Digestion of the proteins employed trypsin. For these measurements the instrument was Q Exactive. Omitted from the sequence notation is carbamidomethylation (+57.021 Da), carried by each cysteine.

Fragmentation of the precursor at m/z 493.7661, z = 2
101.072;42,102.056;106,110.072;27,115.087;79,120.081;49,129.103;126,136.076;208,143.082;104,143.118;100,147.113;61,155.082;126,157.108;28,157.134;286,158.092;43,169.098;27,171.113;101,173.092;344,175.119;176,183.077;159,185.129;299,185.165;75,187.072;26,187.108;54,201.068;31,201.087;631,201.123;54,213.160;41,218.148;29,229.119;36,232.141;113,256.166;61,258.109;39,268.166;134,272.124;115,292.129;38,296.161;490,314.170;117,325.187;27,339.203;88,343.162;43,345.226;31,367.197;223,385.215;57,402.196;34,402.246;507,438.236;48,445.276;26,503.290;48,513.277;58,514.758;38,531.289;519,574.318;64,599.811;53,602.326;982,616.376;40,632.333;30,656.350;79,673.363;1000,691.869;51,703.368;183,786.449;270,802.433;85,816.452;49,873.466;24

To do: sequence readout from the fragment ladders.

The precursor sits at m/z 493.7661 with charge 2+, so the neutral mass is 985.518 Da.

Starting from water plus a proton (19.018), the y series reads from the C-terminus:
y1 175.119: +156.101 = R
y2 232.141: +57.022 = G
y3 345.226: +113.085 = L/I
y4 402.246: +57.020 = G
y5 531.289: +129.043 = E
y6 602.326: +71.037 = A
y7 673.363: +71.037 = A
y8 786.449: +113.086 = L/I
Step from the last y ion to MH+: 200.08 = possibly A + E (order not shown)

We read the b series from the N-terminus, starting from a proton (1.007):
b2 201.087: +200.080 = possibly A + E (order not shown)
b3 314.170: +113.083 = L/I

Combined: {200.080}LAAEGLGR. These steps give only the mass of each gap. I and L are not distinguished.

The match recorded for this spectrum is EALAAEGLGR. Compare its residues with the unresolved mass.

200.080 Da is EA, whose residues add up to 200.080.
Whole peptide: calculated 985.519 Da, measured 985.518.

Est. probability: 99%
Fragment annotation: a1 102.056 | int. AA-CO 115.087 | int. AA 143.082 | int. GL-CO 143.118 | y1-H2O 157.108 | int. AL-CO 157.134 | y1-NH3 158.092 | int. GL 171.113 | a2 173.092 | y1 175.119 | b2-H2O 183.077 | int. AL 185.129 | int. EG 187.072 | b2 201.087 | y2 232.141 | int. ALA 256.166 | int. AEG 258.109 | int. AAE 272.124 | b3-H2O 296.161 | b3 314.170 | y3 345.226 | b4-H2O 367.197 | y4 402.246 | b5-H2O 438.236 | y5-H2O 513.277 | y5 531.289 | y6 602.326 | y7 673.363 | y8 786.449